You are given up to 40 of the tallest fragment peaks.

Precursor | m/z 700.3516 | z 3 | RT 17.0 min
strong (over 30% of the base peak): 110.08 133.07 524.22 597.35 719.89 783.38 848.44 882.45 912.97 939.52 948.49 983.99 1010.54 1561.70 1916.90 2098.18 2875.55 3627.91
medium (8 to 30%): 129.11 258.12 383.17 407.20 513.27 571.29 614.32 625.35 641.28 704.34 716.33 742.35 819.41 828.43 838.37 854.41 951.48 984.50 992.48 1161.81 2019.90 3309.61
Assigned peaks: [(133.07, "y1"), (625.35, "b5"), (882.45, "b7"), (1010.54, "b8"), (719.89, "b12 2+"), (848.44, "b14 2+"), (912.97, "b15 2+"), (948.49, "b16 2+"), (983.99, "b17 2+"), (597.35, "a5"), (984.50, "b17 2+ 13C")]
Best candidate: VIQHFQEKVESLEQEAAN
Chance of being right: 90%
Formula: C91H143N25O32
Error: -0.1 ppm
Matched intensity: 37%
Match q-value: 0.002
From protein: Amyloid-beta precursor protein (APP, P05067)
Taxon: Homo sapiens
Order not fixed by the main ion series: V1-F5, Q6-E7, V9-L12, E13-Q14

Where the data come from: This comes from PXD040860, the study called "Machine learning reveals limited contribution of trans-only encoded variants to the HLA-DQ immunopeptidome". Source organism: Homo sapiens. The peptides were measured without protease digestion. The mass spectrometer used for acquisition was TripleTOF 5600.